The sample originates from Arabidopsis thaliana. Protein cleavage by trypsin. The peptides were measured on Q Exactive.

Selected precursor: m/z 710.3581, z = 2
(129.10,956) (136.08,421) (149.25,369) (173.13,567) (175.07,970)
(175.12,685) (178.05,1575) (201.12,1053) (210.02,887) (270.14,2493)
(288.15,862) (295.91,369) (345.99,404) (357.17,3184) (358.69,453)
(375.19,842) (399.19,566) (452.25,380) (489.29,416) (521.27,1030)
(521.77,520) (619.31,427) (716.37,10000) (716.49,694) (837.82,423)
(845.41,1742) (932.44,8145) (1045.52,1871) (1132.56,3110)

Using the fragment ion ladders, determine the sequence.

Precursor (2+) at m/z 710.3581: neutral mass 1418.702 Da.

We read the y series from the C-terminus, starting from water plus a proton (19.018):
y1 175.12: +156.10 = R
y 619.31: +444.19 = residues left unassigned
y 716.37: +97.06 = P
y 845.41: +129.04 = E
y 932.44: +87.03 = S
y 1045.52: +113.08 = L/I
y 1132.56: +87.04 = S
Last y ion to whole peptide (MH+): 287.15 = a gap (could be M + R, in either order)

Reading the b ions from the N-terminus, with a proton (1.007) as the start:
b2 175.07: +174.06 = tentatively S + S
b3 288.15: +113.08 = L/I
b4 375.19: +87.04 = S

These singly charged ions give only part of the sequence: {174.06}LSLSEP{444.19}R. L stands for leucine or isoleucine, which have the same mass.

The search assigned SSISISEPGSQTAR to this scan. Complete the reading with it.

- SS: calculated 174.064, observed 174.06
- GSQTA: calculated 444.197, observed 444.19
Total: 1418.700 Da calculated, 1418.702 Da from the precursor.

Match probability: 0.99
Peak annotations:
  173.13 SI-28 internal
  175.07 b2
  175.12 y1
  201.12 SI internal
  270.14 b3-18
  288.15 b3
  357.17 b4-18
  358.69 y7(2+)
  375.19 b4
  619.31 y6
  716.37 y7
  845.41 y8
  932.44 y9
  1045.52 y10
  1132.56 y11